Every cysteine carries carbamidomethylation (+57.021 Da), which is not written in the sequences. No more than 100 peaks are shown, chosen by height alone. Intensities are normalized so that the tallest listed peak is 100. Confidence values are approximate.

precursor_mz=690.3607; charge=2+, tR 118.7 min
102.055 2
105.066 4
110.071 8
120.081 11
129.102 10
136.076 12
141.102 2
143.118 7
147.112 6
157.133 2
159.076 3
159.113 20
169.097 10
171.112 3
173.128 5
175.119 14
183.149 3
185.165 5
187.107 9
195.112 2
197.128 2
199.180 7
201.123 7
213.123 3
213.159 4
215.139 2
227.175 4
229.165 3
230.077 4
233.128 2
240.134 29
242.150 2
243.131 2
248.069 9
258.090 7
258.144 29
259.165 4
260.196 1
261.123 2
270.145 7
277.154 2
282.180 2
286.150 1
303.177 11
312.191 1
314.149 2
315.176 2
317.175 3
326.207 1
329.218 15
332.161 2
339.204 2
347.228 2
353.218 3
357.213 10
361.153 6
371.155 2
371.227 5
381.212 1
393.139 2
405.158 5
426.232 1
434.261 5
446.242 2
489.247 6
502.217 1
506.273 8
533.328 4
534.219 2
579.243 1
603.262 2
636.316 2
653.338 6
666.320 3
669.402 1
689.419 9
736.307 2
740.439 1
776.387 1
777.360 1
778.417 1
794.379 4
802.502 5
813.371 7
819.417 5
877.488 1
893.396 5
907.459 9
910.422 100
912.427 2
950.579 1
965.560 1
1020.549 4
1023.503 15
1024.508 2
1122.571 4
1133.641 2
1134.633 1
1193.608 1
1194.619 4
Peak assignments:
- 175.119: y1
- 506.273: y4
- 653.338: y5
- 813.371: y6
- 910.422: y7
- 1023.503: y8
- 1122.571: y9
- 1193.608: y10
- 187.107: b2
- 258.144: b3
- 357.213: b4
- 489.247: y4-17
- 636.316: y5-17
- 893.396: y7-17
- 169.097: b2-18
- 240.134: b3-18
- 339.204: b4-18
- 159.113: a2
- 329.218: a4
- 143.118: internal AV-28
- 159.076: internal SA
- 171.112: internal AV
- 185.165: internal VI-28
- 213.159: internal VI
- 233.128: internal PY-28
- 258.090: internal PC
- 261.123: internal PY
- 332.161: internal PYA
- 371.227: internal SAVI
- 405.158: internal PCF
- 736.307: internal PCFPYA
- 120.081: F immonium
- 136.076: Y immonium
- 1024.508: y8 iso1
Match: VSAVIPCFPYAR, probability 0.99
PTMs: only the fixed ones
Calculated mass: 1378.7067 Da
Precursor mass error: +0.1 ppm
Intensity explained: 62%
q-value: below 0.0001
Observed mass: 1378.707 Da
Stretches of unproven order: V1-S2, P9-A11

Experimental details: The sample comes from Schistosoma mansoni. Sample conditions: material: male head; time: adult, 45 days after mouse infection; sex: male. The peptides result from digestion with trypsin.